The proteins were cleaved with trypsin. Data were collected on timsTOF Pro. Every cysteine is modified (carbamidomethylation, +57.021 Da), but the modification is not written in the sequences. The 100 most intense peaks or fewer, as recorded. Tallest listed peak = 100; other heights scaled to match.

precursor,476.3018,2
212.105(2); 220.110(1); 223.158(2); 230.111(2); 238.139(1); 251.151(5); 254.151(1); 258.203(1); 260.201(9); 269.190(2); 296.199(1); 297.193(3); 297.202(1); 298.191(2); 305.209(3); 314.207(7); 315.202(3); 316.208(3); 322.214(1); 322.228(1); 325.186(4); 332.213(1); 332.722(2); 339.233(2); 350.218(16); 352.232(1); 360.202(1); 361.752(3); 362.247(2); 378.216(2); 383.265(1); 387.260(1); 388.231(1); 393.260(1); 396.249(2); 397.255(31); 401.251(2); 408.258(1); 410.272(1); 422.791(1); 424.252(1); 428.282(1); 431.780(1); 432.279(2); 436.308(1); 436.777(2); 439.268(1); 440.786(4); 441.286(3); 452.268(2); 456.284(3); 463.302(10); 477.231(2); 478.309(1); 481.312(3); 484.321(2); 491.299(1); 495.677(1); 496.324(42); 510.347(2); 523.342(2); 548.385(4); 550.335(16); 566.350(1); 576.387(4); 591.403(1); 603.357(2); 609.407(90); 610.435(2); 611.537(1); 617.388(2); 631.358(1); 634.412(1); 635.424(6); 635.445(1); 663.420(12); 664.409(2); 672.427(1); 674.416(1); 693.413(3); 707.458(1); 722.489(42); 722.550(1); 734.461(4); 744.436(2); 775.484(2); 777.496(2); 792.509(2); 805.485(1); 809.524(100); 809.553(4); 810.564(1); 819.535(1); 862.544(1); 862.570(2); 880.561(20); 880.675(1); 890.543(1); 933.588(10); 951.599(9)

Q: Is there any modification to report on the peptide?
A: No.

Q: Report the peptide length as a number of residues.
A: Peptide length = 9 residues.

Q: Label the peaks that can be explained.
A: 260.201: y2+; 397.255: y3+; 496.324: y4+; 609.407: y5+; 305.209: y5++; 722.489: y6+; 361.752: y6++; 809.524: y7+; 880.561: y8+; 440.786: y8++; 230.111: b3+; 456.284: b5+; 805.485: b8+; 792.509: y7-NH3+; 862.544: y8-H2O+; 431.780: y8-H2O++; 432.279: y8-NH3++; 212.105: b3-H2O+; 325.186: b4-H2O+; 777.496: a8+; 951.599: precursor+; 251.151: internal HL; 296.199: internal SLL-H2O; 314.207: internal SLL; 350.218: internal LVH; 463.302: internal LLVH; 441.286: y8++ M+1

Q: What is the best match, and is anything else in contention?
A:
1. AASLLVHLK - 0.99

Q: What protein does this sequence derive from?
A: Otolith matrix protein OMM-64 (GSONMT00017137001, A0A060XQP6, Oncorhynchus mykiss), residues 35 to 43; the same sequence is also encoded elsewhere (other genes: 1).

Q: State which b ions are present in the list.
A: b3, b5 and b8.

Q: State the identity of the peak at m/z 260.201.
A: That peak, m/z 260.201, is y2+: the last 2 residues (LK), charge 1+.

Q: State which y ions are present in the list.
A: y2, y3, y4, y5, y6, y7 and y8.